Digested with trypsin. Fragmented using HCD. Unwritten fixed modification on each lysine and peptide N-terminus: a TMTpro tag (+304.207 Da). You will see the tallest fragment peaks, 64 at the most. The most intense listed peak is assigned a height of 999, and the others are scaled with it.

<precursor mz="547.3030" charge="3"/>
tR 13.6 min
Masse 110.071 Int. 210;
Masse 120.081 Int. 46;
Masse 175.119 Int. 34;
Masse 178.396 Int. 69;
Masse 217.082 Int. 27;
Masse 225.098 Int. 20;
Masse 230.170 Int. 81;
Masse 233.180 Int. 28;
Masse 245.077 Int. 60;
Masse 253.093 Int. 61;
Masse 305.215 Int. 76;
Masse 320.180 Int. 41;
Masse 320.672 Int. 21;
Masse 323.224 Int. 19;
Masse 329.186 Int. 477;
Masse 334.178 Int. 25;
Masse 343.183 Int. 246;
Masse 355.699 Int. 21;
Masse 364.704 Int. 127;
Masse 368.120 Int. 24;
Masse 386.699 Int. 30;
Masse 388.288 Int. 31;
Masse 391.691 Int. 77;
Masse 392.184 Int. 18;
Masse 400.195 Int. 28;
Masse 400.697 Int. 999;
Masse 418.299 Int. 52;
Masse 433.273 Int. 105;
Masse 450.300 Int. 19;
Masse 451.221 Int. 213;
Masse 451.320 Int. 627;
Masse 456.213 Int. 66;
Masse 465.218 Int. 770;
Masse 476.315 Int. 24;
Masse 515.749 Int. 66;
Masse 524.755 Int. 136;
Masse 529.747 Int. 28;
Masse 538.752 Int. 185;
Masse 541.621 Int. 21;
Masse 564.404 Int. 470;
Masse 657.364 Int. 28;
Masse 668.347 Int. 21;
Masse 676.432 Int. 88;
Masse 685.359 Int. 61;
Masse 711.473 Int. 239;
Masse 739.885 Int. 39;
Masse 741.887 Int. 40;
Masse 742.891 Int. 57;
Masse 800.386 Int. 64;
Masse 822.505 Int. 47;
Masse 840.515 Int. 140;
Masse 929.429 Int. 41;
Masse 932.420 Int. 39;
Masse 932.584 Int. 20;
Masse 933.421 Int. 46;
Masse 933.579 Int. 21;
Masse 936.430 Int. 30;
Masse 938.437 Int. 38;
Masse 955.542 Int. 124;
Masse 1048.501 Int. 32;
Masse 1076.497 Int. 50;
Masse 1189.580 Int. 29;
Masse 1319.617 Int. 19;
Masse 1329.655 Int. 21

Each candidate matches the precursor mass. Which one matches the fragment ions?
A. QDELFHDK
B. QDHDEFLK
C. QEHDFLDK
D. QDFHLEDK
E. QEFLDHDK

The answer is B, QDHDEFLK.

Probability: 99%
Fragment ions: 451.320 y1, 564.404 y2, 711.473 y3, 840.515 y4, 955.542 y5, 433.273 b1, 685.359 b3, 343.183 b3++, 800.386 b4, 400.697 b4++, 929.429 b5, 465.218 b5++, 1076.497 b6, 538.752 b6++, 1189.580 b7, 822.505 y4-H2O, 334.178 b3-H2O++, 391.691 b4-H2O++, 392.184 b4-NH3++, 456.213 b5-H2O++, 529.747 b6-H2O++, 657.364 a3, 1048.501 a6, 217.082 internal DE-CO, 225.098 internal DH-CO, 245.077 internal DE, 253.093 internal DH, 368.120 internal DHD, 110.071 imm H, 120.081 imm F, 305.215 cleaved tag